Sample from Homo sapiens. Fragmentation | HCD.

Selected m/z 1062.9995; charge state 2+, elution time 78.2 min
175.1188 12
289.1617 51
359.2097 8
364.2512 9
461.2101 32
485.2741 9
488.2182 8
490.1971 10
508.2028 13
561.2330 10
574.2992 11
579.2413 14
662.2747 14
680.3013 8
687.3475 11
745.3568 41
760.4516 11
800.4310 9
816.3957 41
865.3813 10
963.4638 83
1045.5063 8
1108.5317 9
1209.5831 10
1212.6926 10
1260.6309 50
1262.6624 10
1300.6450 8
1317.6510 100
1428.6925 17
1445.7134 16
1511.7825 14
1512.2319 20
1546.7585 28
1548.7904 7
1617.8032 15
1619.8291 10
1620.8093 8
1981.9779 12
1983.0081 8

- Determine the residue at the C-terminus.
  R, arginine.

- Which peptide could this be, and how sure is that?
  DTSGFATQGPTVFAGNIGDNR, probability 99%

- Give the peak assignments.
  y_1 = 175.1188, y_2 = 289.1617, y_4 = 461.2101, b_5-H2O = 490.1971, b_5 = 508.2028, b_6-H2O = 561.2330, y_5 = 574.2992, b_6 = 579.2413, b_7-H2O = 662.2747, y_7 = 745.3568, y_8 = 816.3957, y_9 = 963.4638, y_10-NH3 = 1045.5063, y_12 = 1260.6309, y_13 = 1317.6510, y_14-NH3 = 1428.6925, y_14 = 1445.7134, y_15 = 1546.7585, y_16 = 1617.8032

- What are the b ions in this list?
  b5 and b6.

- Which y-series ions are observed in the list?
  y1, y2, y4, y5, y7, y8, y9, y12, y13, y14, y15 and y16.

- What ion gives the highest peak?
  The peak at m/z 1317.6510 is the ion y_13, which here means the last 13 residues (GPTVFAGNIGDNR), charge 1+.